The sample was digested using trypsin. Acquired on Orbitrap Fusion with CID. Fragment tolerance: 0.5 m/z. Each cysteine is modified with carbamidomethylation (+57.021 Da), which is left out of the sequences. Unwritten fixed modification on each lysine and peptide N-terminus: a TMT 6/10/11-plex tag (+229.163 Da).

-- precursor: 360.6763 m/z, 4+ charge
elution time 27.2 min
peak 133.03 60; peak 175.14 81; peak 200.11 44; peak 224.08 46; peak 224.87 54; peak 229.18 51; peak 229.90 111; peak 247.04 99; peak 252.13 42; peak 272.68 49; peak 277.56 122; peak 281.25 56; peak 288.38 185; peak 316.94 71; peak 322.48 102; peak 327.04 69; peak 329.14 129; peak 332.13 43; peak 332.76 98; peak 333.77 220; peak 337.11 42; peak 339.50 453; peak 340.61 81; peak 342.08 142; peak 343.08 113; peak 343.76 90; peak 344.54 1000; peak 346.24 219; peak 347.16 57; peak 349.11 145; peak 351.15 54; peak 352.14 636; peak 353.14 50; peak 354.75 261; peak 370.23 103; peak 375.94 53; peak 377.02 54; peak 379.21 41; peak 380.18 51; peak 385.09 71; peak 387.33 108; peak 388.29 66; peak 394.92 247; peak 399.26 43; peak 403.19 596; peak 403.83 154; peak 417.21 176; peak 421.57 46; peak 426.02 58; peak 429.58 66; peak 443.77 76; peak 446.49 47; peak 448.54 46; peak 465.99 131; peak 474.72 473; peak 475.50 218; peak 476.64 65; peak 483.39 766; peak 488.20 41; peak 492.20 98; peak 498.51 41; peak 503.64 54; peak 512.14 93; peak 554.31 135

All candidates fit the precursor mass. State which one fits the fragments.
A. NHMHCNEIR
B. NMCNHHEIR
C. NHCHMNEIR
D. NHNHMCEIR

The peptide is NMCNHHEIR (B).

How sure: confident
Labelled peaks:
175.14	y1
288.38	y2
554.31	y4
346.24	y5^2
403.19	y6^2
483.39	y7^2
344.54	b1